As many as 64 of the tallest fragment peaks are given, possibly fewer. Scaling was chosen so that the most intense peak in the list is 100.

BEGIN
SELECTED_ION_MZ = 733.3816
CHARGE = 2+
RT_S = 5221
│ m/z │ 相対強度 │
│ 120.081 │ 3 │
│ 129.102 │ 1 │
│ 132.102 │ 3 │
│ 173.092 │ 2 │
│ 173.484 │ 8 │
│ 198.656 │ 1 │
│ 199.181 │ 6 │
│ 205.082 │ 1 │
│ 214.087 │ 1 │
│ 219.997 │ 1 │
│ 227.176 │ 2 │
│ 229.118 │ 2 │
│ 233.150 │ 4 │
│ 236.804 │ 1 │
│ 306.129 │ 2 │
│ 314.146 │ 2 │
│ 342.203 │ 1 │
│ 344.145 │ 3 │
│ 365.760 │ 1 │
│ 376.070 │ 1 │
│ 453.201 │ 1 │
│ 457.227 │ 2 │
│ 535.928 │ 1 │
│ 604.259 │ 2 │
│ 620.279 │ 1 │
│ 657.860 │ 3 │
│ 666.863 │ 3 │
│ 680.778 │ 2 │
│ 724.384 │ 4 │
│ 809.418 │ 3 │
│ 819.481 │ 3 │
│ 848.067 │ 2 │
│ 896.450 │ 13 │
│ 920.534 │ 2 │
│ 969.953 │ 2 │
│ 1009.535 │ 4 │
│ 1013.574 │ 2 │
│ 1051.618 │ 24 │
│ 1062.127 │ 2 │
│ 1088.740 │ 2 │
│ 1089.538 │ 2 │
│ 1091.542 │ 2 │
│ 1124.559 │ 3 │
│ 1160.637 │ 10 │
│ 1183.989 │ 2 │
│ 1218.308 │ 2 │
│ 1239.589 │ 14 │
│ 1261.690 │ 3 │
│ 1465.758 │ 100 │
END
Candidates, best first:
#1 LLDDISSRIFTAD (near certain, 99%)
PTMs: none | Calculated monoisotopic mass: 1464.7460 Da | Intensity explained: 69% | Bonds covered: 9 of 12 | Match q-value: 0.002 | Organism: Homo sapiens | Precursor neutral mass: 1464.749 Da | Stretches of unproven order: S7-I9
Identified fragments: y2 at 205.082, y3 at 306.129, y4 at 453.201, y7 at 809.418, y8 at 896.450, y9 at 1009.535, y10 at 1124.559, y11 at 1239.589, b2 at 227.176, b3 at 342.203, b4 at 457.227, b9 at 1013.574, b10 at 1160.637, b11 at 1261.690, b12++ at 666.863, b12-H2O++ at 657.860, a2 at 199.181, prec-H2O++ at 724.384, prec at 1465.758, int LDD at 344.145, F immonium at 120.081

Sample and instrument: Sample species: Homo sapiens. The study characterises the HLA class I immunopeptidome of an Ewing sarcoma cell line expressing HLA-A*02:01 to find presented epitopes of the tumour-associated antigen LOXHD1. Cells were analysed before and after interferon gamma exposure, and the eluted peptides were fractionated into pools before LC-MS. Conditions of this sample: run type: fraction series; strain: SK-N-MC expressing HLA-A*02:01; material: cells; health: Ewing sarcoma; treatment: untreated; extract: HLA class I peptides (bb7.2 immunoprecipitation); fraction: 8. Sample preparation did not include digestion with a protease. The measurements were made on Orbitrap Fusion.